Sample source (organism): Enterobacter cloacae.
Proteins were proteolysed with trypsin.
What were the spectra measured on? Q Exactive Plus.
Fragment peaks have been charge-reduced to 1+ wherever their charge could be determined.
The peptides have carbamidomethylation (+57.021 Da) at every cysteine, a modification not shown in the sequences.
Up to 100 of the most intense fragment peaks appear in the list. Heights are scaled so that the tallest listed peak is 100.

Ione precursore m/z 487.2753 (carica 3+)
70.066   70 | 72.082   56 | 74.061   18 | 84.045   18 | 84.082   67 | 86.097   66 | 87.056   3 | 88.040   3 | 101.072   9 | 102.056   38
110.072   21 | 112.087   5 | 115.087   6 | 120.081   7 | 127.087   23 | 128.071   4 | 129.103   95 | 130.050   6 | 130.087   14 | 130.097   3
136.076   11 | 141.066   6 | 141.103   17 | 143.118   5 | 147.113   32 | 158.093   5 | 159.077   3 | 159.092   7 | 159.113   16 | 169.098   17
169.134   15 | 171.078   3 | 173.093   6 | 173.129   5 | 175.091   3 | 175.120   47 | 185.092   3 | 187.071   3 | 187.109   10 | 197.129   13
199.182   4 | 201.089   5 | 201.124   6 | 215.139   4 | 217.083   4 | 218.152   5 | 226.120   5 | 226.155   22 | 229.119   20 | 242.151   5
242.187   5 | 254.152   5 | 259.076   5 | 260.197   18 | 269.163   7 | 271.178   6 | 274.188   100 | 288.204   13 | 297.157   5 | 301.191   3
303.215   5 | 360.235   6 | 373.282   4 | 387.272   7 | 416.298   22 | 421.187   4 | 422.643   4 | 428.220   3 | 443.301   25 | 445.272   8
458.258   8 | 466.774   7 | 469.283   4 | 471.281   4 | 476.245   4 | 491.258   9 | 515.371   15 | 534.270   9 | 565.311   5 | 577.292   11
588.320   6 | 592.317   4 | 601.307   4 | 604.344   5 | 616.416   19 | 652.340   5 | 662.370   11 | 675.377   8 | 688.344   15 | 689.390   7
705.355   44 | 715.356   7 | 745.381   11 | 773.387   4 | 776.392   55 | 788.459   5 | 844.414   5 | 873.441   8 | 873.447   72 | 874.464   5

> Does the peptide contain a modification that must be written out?
No, there is none to report.

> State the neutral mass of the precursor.
(m/z − 1.00728) × 3 = 1458.804 Da.

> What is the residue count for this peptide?
The peptide is 12 residues long.

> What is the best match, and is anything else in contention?
  KLQESEETVIRK	very high, 99%

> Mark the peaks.
129.103: y1-H2O, 84.082: K-NH3 immonium, 86.097: L/I immonium, 72.082: V immonium, 102.056: E immonium, 147.113: y1, 416.298: y3, 616.416: y5, 74.061: y1++, 84.045: E-H2O immonium, 515.371: y4, 130.087: y1-NH3, 101.072: Q immonium, 715.356: b6, 844.414: b7, 303.215: y2, 112.087: R-NH3 immonium, 242.187: b2, 601.307: y10-NH3++

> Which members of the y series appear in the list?
y1, y2, y3, y4 and y5.

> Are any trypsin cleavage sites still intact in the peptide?
Missed after K1 and R11; count 2.

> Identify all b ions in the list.
b2, b6 and b7.

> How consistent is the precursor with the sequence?
The m/z should be 487.2753 in theory, so the error is -0.1 ppm.